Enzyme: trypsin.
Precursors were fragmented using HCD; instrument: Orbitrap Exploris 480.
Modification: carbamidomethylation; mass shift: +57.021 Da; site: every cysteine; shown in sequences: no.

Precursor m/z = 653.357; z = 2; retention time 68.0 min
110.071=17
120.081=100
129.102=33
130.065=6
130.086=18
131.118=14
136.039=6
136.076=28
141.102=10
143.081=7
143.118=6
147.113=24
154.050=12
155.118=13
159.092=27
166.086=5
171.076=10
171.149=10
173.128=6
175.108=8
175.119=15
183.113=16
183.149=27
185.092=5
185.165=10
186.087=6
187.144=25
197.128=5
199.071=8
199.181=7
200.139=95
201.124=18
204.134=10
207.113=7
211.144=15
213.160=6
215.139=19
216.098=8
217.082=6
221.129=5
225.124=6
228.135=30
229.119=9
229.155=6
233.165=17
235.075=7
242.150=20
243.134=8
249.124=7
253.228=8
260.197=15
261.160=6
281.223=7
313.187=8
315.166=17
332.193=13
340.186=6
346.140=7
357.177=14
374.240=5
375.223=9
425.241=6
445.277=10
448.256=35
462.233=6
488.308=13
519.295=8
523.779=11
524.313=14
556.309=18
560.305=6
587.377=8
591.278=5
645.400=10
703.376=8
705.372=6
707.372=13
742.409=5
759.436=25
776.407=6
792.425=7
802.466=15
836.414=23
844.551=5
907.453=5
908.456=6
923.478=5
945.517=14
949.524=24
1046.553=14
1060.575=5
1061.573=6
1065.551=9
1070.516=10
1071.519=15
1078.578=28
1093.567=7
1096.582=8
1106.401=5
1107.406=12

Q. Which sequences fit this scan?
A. NIEFSQVLDLK
Est. probability: 0.99
Runners-up: none

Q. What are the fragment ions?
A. 120.08: immonium F; 129.10: y1-H2O; 130.09: y1-NH3; 147.11: y1; 200.14: a2; 228.14: b2; 260.20: y2; 315.17: int(SQV); 357.18: b3; 375.22: y3; 462.23: int(FSQV); 488.31: y4; 587.38: y5; 591.28: b5; 802.47: y7; 1060.58: y9-H2O; 1061.57: y9-H2O+i; 1078.58: y9
Another precursor seems to contribute: LQAAFAWAPGFK [z=2] - 242.15: b2; 313.19: b3; 448.26: y4; 519.30: y5; 705.37: y6; 776.41: y7; 923.48: y8; 1065.55: y10